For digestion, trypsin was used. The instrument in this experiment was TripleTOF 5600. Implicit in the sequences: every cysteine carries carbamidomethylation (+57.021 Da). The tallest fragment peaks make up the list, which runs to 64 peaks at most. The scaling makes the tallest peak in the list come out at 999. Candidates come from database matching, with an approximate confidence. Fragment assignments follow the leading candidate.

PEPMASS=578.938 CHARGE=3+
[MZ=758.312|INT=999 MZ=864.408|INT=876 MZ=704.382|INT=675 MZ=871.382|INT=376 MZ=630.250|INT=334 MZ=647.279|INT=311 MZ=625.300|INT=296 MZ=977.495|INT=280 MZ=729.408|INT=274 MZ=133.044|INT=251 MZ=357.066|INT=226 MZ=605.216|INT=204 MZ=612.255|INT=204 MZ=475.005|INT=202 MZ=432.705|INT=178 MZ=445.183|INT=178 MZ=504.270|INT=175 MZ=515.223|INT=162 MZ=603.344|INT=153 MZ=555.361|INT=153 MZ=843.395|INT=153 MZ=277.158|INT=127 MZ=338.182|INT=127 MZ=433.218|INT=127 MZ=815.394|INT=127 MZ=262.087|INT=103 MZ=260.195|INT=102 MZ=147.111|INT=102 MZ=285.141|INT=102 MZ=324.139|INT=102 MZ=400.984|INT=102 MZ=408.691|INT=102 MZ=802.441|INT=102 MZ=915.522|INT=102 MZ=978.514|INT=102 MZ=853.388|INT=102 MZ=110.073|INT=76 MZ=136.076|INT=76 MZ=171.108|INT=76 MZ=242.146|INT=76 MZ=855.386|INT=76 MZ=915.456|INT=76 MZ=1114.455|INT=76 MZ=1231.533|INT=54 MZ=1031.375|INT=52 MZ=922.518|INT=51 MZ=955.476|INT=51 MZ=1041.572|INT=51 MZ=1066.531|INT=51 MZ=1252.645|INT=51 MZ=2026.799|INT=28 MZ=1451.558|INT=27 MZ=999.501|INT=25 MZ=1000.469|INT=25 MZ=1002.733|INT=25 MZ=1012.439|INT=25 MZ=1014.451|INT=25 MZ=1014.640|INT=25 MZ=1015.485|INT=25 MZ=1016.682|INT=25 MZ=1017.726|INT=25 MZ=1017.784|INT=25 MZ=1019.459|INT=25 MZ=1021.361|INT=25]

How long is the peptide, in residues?
14 amino acid residues.

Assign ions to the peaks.
y1 +K: 147.111
y2 +I: 260.195
y4 +ED: 504.270
y5 +V: 603.344
y6 +T: 704.382
y7 +C: 864.408
y7 2+: 432.705
y8 +L: 977.495
b4: 515.223
b5 +D: 630.250
b6 +Q: 758.312
b7 +L: 871.382
b10 +CTV: 1231.533
b7-H2O: 853.388
b9-H2O: 1114.455
a7: 843.395
CT internal: 262.087
imm. H: 110.073
imm. C(cam): 133.044

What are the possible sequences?
HFTEDQLCTVEDIK [99%]

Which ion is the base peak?
Identity of m/z 758.312: b6 - the first 6 residues (HFTEDQ), charge 1+.

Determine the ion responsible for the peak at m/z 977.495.
m/z 977.495 is labelled y8, which refers to the last 8 residues (LCTVEDIK), charge 1+.

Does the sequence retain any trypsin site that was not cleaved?
The peptide contains none.

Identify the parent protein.
Actin-like protein 7A (ACTL7A, A0A8D1FNL3), residues 267 to 280.